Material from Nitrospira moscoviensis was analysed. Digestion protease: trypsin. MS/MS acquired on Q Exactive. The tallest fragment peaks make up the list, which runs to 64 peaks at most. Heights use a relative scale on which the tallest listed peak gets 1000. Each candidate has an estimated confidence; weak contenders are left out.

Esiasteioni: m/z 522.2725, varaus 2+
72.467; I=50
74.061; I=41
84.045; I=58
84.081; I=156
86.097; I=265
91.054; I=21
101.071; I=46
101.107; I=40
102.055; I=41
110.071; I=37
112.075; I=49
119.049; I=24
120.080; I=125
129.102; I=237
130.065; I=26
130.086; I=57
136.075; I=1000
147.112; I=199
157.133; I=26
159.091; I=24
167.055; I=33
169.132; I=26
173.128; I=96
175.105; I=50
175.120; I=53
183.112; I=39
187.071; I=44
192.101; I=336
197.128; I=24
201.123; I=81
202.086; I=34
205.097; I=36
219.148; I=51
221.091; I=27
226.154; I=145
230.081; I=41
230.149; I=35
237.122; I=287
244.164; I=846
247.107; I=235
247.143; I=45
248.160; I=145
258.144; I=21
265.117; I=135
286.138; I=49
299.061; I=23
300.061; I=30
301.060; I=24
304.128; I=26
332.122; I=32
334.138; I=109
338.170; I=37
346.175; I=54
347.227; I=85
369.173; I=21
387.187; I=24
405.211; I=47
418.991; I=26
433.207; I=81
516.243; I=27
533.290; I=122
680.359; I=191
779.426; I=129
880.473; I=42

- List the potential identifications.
  YTVFGEVTK (very strong, 99%)

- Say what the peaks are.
  y1 +K at 147.112, y2 +T at 248.160, y3 +V at 347.227, y5 +GE at 533.290, y6 +F at 680.359, y7 +V at 779.426, y8 +T at 880.473, b2 +YT at 265.117, y1-H2O at 129.102, y1-NH3 at 130.086, y2-H2O at 230.149, y5-H2O 2+ at 258.144, b2-H2O at 247.107, b3-H2O at 346.175, a2 at 237.122, internal-TV-CO at 173.128, internal-TV-H2O at 183.112, internal-GE at 187.071, internal-TV at 201.123, internal-FG at 205.097, internal-VF-CO at 219.148, internal-VF at 247.143, internal-GEV at 286.138, internal-FGE at 334.138, internal-GEVT at 387.187, internal-TVFG at 405.211, internal-VFGE at 433.207, immonium T at 74.061, immonium E-H2O at 84.045, immonium K-NH3 at 84.081, immonium K at 101.107, immonium E at 102.055, immonium F at 120.080, immonium Y at 136.075

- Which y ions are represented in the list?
  y1, y2, y3, y5, y6, y7 and y8.